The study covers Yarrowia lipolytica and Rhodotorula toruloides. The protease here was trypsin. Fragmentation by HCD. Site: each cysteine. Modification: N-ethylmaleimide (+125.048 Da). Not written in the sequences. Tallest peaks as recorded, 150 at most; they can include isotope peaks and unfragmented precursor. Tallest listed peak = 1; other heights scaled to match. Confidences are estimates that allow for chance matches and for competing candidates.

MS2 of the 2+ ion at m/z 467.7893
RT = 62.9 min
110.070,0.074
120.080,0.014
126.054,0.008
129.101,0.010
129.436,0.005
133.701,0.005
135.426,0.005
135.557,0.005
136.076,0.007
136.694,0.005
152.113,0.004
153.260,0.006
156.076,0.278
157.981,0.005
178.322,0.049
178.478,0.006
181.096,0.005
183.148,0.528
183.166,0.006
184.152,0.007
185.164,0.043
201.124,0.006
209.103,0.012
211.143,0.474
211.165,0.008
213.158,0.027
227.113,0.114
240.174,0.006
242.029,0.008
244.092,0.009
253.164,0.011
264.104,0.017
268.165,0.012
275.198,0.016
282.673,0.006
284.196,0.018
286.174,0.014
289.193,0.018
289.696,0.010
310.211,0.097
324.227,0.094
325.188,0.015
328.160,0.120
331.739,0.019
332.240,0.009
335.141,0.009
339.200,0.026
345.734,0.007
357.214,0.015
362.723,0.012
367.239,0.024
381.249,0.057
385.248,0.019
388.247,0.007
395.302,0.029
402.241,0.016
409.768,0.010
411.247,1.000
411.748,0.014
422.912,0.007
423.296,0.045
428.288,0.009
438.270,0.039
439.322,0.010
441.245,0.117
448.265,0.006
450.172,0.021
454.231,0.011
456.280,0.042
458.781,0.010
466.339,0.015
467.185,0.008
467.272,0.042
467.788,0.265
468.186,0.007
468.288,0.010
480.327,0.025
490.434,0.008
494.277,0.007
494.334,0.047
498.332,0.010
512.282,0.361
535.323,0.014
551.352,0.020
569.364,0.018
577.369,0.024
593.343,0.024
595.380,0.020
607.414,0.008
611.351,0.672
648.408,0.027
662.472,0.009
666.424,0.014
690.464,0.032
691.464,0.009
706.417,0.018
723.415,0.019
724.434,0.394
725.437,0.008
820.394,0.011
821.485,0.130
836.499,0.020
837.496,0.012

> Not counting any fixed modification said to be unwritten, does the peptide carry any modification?
Nope.

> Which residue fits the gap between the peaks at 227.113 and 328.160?
The gap amounts to 101.047; the matching residue is threonine (T) at residue mass 101.048.

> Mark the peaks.
156.076 → y1
227.113 → y2
328.160 → y3
441.245 → y4
512.282 → y5
611.351 → y6
724.434 → y7
362.723 → y7^2+
821.485 → y8
411.247 → y8^2+
211.143 → b2
324.227 → b3
423.296 → b4
494.334 → b5
607.414 → b6
209.103 → y2-18
593.343 → y6-18
706.417 → y7-18
402.241 → y8-18^2+
183.148 → a2
395.302 → a4
466.339 → a5
458.781 → precursor-18^2+
467.788 → precursor^2+
185.164 → internal IV-28
213.158 → internal IV
268.165 → internal ALT-18
284.196 → internal IVA
286.174 → internal ALT
310.211 → internal PIV
357.214 → internal ALTA
381.249 → internal PIVA
595.380 → internal PIVALT
110.070 → immonium H
184.152 → a2 isotope
411.748 → y8^2+ isotope
468.288 → precursor^2+ isotope
725.437 → y7 isotope

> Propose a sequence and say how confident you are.
LPIVALTAH, probability 99%

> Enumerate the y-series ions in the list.
y1, y2, y3, y4, y5, y6, y7 and y8.

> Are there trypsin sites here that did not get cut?
Zero missed sites.